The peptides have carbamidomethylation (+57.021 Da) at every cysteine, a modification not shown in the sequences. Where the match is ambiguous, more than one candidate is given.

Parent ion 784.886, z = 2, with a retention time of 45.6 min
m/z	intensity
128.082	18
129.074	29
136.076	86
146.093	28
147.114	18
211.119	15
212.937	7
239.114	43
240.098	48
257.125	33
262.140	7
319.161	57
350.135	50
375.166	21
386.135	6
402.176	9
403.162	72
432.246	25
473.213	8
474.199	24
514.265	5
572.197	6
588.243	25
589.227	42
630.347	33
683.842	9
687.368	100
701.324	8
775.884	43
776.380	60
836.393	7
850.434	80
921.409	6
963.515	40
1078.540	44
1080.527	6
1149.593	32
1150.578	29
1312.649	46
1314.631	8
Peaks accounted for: 147.114 [y1 +K] | 262.140 [y2 +D] | 319.161 [y3 +G] | 432.246 [y4 +I] | 630.347 [y6 +PT] | 687.368 [y7 +G] | 850.434 [y8 +Y] | 963.515 [y9 +L] | 1078.540 [y10 +D] | 1149.593 [y11 +A] | 1312.649 [y12 +Y] | 257.125 [b2 +QQ] | 239.114 [b2-18] | 240.098 [b2-17] | 402.176 [b3-18] | 403.162 [b3-17] | 473.213 [b4-18] | 474.199 [b4-17] | 588.243 [b5-18] | 589.227 [b5-17] | 701.324 [b6-18] | 921.409 [b8-18] | 775.884 [precursor-18^2] | 776.380 [precursor-17^2] | 350.135 [internal YAD] | 136.076 [imm. Y]
Interpretation: QQYADLYGPTIGDK, firm, 99%
Mods: none
Formula: C70H105N17O24
Explained intensity: 84%
Backbone bonds with an ion: 11 of 13
Source protein: Urease subunit alpha 2 (ureC2, Q57CE8)
Residues: 7-20
Species: Brucella abortus
Observed mass: 1567.757 Da

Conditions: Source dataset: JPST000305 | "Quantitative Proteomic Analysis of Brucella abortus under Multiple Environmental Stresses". This sample is of Brucella abortus origin. Sample details: strain: 104-M; material: cells. The proteins were cleaved with trypsin. Instrument for these spectra: Q Exactive.